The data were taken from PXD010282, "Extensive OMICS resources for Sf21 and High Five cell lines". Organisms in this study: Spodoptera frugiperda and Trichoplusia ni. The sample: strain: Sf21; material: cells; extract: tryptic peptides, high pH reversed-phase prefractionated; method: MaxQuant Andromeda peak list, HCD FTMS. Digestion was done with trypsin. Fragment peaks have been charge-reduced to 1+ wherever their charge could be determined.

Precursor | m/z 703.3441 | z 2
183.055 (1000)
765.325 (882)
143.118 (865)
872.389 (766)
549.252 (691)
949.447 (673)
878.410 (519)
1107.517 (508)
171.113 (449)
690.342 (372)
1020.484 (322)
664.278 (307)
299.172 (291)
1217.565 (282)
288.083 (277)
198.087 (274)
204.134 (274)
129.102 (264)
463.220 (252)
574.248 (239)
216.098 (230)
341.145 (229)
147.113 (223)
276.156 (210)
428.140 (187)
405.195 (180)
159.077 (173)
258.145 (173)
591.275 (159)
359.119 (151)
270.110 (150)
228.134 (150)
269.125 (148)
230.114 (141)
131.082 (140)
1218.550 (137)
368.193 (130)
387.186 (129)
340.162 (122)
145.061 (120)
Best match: AVQSAAITDGSEEK
Probability correct: 99%
Modifications: none
Formula: C57H96N16O25
Calculated monoisotopic mass: 1404.6733 Da
Mass error: +0.3 ppm
Share of listed intensity explained: 66%
Protein: Nucleosome assembly protein 1-like 1 isoform X1 (LOC118270957, A0A9R0D6Y5)
Residues: 163-176
Order not fixed by the main ion series: A1-V2, G10-S11
Fragment annotation:
m/z 765.325: y7
m/z 143.118: a2
m/z 549.252: y5
m/z 949.447: y9
m/z 878.410: y8
m/z 1107.517: y11
m/z 171.113: b2
m/z 1020.484: y10
m/z 664.278: y6
m/z 299.172: b3
m/z 1217.565: y12-18
m/z 198.087: int. QS-18
m/z 129.102: y1-18
m/z 216.098: int. QS
m/z 147.113: y1
m/z 276.156: y2
m/z 405.195: y3
m/z 159.077: int. SA
m/z 258.145: y2-18
m/z 228.134: int. VQ
m/z 230.114: int. SAA
m/z 131.082: int. SA-28
m/z 1218.550: y12-17
m/z 368.193: b4-18
m/z 387.186: y3-18
m/z 145.061: int. GS